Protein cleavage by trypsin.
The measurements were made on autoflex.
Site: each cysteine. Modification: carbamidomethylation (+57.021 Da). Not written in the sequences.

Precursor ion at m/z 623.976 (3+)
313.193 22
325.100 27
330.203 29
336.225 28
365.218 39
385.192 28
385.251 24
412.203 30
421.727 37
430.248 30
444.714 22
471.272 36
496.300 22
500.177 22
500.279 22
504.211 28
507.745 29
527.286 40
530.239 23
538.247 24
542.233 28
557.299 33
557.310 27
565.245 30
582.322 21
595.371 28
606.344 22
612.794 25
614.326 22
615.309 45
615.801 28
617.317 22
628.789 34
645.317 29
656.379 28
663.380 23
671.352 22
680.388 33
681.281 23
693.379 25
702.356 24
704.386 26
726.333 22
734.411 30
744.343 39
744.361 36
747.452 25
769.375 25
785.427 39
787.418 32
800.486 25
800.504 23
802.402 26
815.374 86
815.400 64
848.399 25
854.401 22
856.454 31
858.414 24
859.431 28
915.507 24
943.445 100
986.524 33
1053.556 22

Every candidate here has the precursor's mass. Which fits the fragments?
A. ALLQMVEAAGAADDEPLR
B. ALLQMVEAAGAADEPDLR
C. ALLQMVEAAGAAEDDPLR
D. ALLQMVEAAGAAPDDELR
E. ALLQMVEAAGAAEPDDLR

Option C, ALLQMVEAAGAAEDDPLR. Counting the matched b and y ions gives 9 for A, 9 for B, 11 for C, 8 for D and 9 for E.

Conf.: 0.99
What each peak is: 385.25 is y3+ | 500.28 is y4+ | 507.75 is y10++ | 557.31 is b5+ | 615.31 is y5+ | 656.38 is b6+ | 726.33 is y6-H2O+ | 744.36 is y6+ | 785.43 is b7+ | 815.40 is y7+ | 856.45 is b8+ | 943.45 is y9+